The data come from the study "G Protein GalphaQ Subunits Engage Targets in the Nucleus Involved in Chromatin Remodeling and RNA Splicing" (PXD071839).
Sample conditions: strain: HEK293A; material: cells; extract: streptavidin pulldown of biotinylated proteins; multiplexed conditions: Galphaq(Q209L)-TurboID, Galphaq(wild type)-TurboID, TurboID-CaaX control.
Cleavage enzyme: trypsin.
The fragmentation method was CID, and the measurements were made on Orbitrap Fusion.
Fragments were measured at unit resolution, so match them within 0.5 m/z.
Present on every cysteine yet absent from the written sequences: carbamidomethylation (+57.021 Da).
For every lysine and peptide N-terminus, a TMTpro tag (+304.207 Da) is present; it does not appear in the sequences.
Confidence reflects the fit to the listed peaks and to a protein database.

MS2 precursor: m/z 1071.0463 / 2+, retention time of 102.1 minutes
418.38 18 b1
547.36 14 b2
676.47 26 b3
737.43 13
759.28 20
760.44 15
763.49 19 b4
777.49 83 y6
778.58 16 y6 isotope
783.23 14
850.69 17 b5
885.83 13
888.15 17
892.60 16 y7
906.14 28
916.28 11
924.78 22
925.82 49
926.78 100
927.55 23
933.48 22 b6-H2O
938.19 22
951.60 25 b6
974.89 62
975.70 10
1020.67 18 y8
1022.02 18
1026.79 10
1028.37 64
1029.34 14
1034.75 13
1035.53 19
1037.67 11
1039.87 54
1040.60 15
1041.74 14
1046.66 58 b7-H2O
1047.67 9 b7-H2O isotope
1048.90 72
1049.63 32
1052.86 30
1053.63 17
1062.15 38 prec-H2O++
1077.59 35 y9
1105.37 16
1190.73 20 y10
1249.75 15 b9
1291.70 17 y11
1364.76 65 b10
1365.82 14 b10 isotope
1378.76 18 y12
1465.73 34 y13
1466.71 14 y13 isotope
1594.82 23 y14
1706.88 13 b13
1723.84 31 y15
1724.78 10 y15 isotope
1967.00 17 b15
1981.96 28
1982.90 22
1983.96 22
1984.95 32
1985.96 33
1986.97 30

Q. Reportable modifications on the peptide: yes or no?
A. No modifications to list.

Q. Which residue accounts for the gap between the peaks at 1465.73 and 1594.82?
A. The gap equals 129.09 and corresponds to glutamate (E), which has a residue mass of 129.04.

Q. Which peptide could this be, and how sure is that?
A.
1. LEESSTIGQDQTLMER: 99%

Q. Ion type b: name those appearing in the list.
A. b1, b2, b3, b4, b5, b6, b9, b10, b13 and b15.

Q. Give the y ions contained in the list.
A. y6, y7, y8, y9, y10, y11, y12, y13, y14 and y15.

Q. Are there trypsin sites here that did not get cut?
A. Missed sites: 0.